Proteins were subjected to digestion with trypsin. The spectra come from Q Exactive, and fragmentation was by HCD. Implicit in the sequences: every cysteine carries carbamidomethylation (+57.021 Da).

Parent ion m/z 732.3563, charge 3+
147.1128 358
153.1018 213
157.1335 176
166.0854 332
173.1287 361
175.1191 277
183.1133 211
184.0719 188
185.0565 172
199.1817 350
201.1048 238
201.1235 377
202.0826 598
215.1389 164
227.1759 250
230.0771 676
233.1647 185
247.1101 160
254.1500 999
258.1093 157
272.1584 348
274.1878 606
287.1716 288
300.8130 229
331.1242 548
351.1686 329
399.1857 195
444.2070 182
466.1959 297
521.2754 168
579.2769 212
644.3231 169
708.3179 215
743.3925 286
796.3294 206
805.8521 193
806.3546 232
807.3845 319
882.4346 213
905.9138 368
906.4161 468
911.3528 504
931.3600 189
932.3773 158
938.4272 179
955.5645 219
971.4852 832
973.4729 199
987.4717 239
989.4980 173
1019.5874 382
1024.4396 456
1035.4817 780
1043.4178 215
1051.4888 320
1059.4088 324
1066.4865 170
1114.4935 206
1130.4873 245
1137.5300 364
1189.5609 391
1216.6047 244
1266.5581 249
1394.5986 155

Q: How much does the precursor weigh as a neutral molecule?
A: The m/z less the proton mass (1.00728), all multiplied by 3, is 2194.047 Da.

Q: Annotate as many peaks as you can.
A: {"y1 +K": 147.1128, "y4 +KMD": 521.2754, "y6 +CD": 796.3294, "y7 +D": 911.3528, "y8 +L": 1024.4396, "y9 +L": 1137.5300, "y10 +E": 1266.5581, "y13 2+ +SEQ": 805.8521, "y15 2+ +SL": 905.9138, "b3 +GTL": 272.1584, "b3-H2O": 254.1500, "y13 2+ iso1": 806.3546, "y15 2+ iso1": 906.4161}

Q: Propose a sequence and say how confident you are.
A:
* GTLLSLSEQELLDCDKMDK | confident

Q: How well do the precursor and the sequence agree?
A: The error is -1.2 ppm relative to the theoretical m/z of 732.3572.

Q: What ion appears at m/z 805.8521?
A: The ion observed at m/z 805.8521 is y13 2+. It represents the last 13 residues (SEQELLDCDKMDK), charge 2+.